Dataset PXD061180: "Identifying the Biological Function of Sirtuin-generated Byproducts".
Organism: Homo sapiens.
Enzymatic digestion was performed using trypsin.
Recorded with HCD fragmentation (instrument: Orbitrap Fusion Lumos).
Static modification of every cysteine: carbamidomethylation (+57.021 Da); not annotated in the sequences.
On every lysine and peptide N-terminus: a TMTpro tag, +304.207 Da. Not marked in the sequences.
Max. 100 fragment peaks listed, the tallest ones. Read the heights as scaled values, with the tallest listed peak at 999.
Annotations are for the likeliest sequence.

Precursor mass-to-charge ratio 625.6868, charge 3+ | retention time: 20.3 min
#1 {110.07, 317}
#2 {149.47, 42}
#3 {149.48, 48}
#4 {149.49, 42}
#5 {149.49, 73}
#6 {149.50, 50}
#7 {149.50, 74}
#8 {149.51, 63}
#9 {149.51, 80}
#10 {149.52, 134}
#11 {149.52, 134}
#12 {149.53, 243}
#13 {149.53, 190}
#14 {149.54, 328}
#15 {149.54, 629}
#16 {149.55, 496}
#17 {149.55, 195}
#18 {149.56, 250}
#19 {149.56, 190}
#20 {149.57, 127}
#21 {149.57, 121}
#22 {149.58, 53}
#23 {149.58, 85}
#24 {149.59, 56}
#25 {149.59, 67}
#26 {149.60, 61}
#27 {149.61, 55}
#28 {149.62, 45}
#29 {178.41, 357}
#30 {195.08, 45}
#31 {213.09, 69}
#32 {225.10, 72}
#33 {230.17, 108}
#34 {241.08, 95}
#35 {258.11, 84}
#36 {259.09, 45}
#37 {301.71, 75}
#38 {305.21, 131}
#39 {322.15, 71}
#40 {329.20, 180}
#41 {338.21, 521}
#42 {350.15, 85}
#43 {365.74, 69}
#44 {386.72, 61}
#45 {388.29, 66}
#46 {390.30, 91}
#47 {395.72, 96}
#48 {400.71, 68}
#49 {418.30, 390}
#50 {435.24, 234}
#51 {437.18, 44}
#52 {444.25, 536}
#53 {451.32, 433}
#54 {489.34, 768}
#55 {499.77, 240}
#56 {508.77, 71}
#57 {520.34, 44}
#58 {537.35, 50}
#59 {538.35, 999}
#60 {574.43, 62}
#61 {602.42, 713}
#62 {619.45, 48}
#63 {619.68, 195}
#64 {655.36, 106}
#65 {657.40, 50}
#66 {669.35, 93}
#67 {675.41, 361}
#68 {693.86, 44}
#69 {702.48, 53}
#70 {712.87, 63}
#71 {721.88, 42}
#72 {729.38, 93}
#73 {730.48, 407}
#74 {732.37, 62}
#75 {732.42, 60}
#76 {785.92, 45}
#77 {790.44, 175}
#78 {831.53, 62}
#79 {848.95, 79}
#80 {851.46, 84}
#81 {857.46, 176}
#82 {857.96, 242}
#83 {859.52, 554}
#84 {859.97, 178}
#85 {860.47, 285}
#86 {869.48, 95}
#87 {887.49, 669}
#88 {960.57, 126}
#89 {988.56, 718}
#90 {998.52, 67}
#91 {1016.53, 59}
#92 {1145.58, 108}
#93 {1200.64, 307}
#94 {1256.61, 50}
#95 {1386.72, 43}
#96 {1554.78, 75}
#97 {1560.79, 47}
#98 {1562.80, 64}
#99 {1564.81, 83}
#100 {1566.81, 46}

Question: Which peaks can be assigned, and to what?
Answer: 538.35 y2 | 489.34 b2 | 988.56 b6 | 602.42 b3 | 887.49 y5 | 859.52 b5 | 444.25 y5^2 | 338.21 y3^2 | 451.32 y1 | 730.48 b4 | 418.30 b1 | 675.41 y3 | 110.07 Imm-H | 1200.64 b8 | 499.77 y6-H2O^2 | 435.24 y5-H2O^2 | 619.68 precursor-H2O^3 | 329.20 y3-H2O^2 | 790.44 y4 | 305.21 cleaved tag | 960.57 a6 | 1145.58 y7 | 395.72 y4^2 | 869.48 y5-H2O | 241.08 internal EE-H2O | 729.38 y10^2 | 669.35 b9^2 | 390.30 a1 | 350.15 internal PDH | 258.11 internal QE | 225.10 internal HS | 508.77 y6^2 | 213.09 internal PD | 998.52 y6-H2O | 712.87 b10^2 | 574.43 a3 | 831.53 a5 | 386.72 y4-H2O^2 | 1016.53 y6 | 702.48 a4 | 1256.61 y8-NH3 | 657.40 y3-H2O | 259.09 internal EE | 520.34 y2-H2O | 437.18 internal PDHS | 693.86 y9^2 | 1386.72 y9

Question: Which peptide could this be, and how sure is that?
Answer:
1. LALQEEPDHSK	99%

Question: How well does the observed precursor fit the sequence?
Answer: By calculation the m/z is 625.6871, which means an error of -0.5 ppm.

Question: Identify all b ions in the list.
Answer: b1, b2, b3, b4, b5, b6, b8, b9 and b10.

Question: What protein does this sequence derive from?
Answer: Kinetochore-associated protein 1 (KNTC1, P50748), residues 936 to 946.